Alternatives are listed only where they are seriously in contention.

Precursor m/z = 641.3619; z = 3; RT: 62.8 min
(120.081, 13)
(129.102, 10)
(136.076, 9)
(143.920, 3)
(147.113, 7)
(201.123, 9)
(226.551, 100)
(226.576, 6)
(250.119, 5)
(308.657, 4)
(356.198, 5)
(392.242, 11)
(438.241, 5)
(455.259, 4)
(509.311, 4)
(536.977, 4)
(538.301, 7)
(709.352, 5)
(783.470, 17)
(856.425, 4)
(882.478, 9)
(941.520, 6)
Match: LGANVVVNDVSAPAAQAVVK - 0.90
Modified residues: none | Theoretical neutral mass: 1921.0633 Da | Error: +0.3 ppm | Explained intensity: 30% | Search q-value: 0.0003 | From protein: Ketoreductase domain-containing protein (FOMPIDRAFT_67625, S8G615) | Location: 299-318 | Measured neutral mass: 1921.064 Da
Peak identities:
129.102	y(1)-H2O
147.113	y(1)
356.198	b(4)
392.242	y(8)²⁺
438.241	b(5)-NH3
455.259	b(5)
538.301	internal PAAQAV
783.470	y(8)
882.478	b(9)

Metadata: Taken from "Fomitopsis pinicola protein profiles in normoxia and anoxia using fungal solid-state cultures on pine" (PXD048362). The sample originates from Fomitopsis pinicola. Proteolysis was carried out with trypsin. Mass spectrometer used: Orbitrap Exploris 480.